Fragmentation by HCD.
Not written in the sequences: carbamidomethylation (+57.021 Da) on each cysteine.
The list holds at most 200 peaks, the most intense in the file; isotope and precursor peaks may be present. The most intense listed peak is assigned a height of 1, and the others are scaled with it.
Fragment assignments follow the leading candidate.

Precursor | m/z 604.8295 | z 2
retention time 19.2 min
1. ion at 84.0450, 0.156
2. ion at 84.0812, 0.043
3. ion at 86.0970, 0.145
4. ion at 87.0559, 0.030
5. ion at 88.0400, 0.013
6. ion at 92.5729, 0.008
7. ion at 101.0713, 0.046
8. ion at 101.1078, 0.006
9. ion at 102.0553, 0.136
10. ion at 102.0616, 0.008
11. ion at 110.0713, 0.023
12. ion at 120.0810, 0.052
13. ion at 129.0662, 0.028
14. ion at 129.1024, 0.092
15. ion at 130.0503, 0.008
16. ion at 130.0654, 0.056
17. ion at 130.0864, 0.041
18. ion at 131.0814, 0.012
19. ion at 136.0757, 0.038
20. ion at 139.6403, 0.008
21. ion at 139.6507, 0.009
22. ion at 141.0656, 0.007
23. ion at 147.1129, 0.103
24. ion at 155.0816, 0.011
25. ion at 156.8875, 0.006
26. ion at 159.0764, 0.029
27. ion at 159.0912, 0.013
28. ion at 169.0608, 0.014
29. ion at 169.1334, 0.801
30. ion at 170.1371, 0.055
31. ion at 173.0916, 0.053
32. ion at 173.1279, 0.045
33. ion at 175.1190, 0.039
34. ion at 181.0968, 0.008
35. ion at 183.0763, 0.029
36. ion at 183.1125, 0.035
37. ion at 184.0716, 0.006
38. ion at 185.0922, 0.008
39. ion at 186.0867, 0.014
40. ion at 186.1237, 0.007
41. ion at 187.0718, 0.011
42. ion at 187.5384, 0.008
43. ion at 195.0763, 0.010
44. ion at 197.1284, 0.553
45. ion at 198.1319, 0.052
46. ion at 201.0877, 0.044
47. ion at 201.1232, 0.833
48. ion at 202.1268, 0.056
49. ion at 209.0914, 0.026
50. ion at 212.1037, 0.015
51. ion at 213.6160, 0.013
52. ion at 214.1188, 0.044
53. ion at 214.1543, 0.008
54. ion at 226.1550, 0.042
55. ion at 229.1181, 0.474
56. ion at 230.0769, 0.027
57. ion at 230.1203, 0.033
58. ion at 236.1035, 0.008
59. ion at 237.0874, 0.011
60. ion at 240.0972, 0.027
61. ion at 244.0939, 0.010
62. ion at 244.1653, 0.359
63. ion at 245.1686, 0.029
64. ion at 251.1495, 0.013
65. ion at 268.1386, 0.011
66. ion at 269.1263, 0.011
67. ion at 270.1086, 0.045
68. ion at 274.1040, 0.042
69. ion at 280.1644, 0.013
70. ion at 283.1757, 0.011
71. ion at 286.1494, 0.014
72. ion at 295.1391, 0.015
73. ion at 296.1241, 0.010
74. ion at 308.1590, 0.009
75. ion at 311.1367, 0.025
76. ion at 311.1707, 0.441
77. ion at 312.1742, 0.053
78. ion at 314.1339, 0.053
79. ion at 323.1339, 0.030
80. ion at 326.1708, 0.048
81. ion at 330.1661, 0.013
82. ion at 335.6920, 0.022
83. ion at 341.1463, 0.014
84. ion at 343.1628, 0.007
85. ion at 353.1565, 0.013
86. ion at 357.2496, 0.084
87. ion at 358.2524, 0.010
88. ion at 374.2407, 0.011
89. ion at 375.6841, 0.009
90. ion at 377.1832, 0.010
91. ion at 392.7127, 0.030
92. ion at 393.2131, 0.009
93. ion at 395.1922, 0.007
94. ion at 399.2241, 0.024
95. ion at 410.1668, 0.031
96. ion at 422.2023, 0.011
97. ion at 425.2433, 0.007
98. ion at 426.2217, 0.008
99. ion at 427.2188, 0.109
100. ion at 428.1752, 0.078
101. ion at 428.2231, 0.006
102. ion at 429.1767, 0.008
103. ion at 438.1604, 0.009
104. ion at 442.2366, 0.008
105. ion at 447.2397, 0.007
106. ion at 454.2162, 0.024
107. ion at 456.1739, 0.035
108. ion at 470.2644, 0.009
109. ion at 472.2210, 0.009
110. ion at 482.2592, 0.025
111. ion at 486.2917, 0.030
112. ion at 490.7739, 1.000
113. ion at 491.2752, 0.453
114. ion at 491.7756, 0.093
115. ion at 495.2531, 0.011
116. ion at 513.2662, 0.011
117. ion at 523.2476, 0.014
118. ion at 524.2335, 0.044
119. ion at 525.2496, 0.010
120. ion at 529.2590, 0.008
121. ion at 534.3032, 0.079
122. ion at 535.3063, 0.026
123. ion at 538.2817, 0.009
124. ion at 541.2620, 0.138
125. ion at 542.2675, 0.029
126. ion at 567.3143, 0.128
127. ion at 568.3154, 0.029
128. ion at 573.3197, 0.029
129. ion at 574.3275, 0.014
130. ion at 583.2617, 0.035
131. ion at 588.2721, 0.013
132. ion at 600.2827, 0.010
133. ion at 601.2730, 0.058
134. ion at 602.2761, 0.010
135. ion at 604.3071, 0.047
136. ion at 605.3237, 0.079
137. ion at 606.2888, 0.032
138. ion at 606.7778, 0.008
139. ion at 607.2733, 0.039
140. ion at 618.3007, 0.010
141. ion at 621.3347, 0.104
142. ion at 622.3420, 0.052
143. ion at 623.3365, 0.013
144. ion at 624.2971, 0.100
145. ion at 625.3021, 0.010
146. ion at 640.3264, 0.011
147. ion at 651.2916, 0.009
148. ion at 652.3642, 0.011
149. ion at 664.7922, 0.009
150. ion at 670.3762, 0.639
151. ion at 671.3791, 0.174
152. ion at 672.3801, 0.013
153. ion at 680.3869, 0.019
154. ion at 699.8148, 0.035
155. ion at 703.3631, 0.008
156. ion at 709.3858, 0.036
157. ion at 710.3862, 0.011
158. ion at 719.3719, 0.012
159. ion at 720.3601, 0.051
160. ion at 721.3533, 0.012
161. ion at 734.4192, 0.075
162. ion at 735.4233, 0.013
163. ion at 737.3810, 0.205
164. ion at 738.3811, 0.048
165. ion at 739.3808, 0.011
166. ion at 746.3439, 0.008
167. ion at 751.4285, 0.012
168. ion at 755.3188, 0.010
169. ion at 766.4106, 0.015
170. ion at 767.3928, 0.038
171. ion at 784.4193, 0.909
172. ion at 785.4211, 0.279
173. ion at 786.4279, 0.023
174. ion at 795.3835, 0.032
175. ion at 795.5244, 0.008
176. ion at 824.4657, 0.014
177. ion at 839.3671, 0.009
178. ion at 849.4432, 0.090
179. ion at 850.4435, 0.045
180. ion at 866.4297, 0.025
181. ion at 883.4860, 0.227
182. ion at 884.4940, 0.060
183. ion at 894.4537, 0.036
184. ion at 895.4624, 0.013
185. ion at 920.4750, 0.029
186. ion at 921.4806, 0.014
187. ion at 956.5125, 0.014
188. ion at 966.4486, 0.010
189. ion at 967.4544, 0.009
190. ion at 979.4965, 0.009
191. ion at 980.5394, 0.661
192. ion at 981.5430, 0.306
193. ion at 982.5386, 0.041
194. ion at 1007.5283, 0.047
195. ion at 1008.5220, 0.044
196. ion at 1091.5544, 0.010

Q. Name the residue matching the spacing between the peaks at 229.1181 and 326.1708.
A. With a residue mass of 97.0528, proline (P) matches the gap of 97.0527.

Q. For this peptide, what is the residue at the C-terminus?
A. Lysine (K).

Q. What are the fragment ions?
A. y1 +K = 147.1129, y2 +P = 244.1653, y3 +L = 357.2496, y4 +E = 486.2917, y5 +S = 573.3197, y6 +P = 670.3762, y6++ = 335.6920, y7 +N = 784.4193, y7++ = 392.7127, y8 +V = 883.4860, y9 +P = 980.5394, y9++ = 490.7739, b2 +VE = 229.1181, b3 +P = 326.1708, b4 +V = 425.2433, y1-H2O = 129.1024, y1-NH3 = 130.0864, y2-H2O = 226.1550, y6-H2O = 652.3642, y7-H2O = 766.4106, y7-NH3 = 767.3928, y9-NH3++ = 482.2592, b3-H2O = 308.1590, a2 = 201.1232, internal-PV-CO = 169.1334, internal-PS = 185.0922, internal-VN-CO = 186.1237, internal-PV = 197.1284, internal-NP = 212.1037, internal-VN = 214.1188, internal-PSE-H2O = 296.1241, internal-PVN = 311.1707, internal-PSE = 314.1339, internal-SEL = 330.1661, internal-PSEL = 427.2188, internal-NPSE = 428.1752, internal-PVNPS = 495.2531, internal-PVNPSE = 624.2971, immonium E-H2O = 84.0450, immonium K-NH3 = 84.0812, immonium L/I = 86.0970, immonium N = 87.0559, immonium K = 101.1078, immonium E = 102.0553, internal-PV-CO 13C = 170.1371, internal-PV 13C = 198.1319, a2 13C = 202.1268, b2 13C = 230.1203, y2 13C = 245.1686, internal-PVN 13C = 312.1742, y3 13C = 358.2524, y7++ 13C = 393.2131, internal-PSEL 13C = 428.2231, internal-NPSE 13C = 429.1767, y9++ 13C = 491.2752, y9++ 13C2 = 491.7756, y5 13C = 574.3275, internal-PVNPSE 13C = 625.3021, y6 13C = 671.3791, y6 13C2 = 672.3801, y7 13C = 785.4211, y7 13C2 = 786.4279, y8 13C = 884.4940, y9 13C = 981.5430, y9 13C2 = 982.5386

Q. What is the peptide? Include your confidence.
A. VEPVNPSELPK
Posterior probability: 0.99
Other contenders: nothing close

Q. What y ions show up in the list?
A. y1, y2, y3, y4, y5, y6, y7, y8 and y9.

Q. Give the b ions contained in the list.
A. b2, b3 and b4.

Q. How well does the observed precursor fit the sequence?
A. Theoretical m/z 604.8297; mass error -0.3 ppm.